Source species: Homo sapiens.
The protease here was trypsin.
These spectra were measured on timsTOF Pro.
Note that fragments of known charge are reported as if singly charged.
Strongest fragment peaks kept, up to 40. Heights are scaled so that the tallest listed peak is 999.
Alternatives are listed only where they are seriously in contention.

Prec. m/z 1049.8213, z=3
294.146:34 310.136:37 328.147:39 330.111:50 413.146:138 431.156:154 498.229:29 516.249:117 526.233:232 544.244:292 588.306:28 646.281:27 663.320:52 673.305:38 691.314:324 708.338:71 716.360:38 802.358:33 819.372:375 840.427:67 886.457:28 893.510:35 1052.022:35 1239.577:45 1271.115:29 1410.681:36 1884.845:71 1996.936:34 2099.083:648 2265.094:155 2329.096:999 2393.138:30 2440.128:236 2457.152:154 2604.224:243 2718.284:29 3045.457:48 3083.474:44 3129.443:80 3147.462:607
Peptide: CPETLFQPSFIGMESAGIHETTYNSIM[+15.9949]K (0.85); or none of these (0.15)
PTMs: oxidation on M27 | Precursor error: +0.7 ppm | Bond coverage: 8 of 27 | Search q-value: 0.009
Ion assignments:
2329.10,y21
3147.46,prec
819.37,b7
691.31,b6
544.24,b5
2604.22,y23
2440.13,y22-NH3
526.23,b5-H2O
2265.09,y21-CH4SO
2457.15,y22
431.16,b4
413.15,b4-H2O
516.25,a5
1884.85,y17
663.32,a6
330.11,b3
1239.58,y10
673.31,b6-H2O
716.36,internal-PETLFQ
294.15,y2
802.36,b7-NH3
2393.14,y22-CH4SO
588.31,internal-PETLF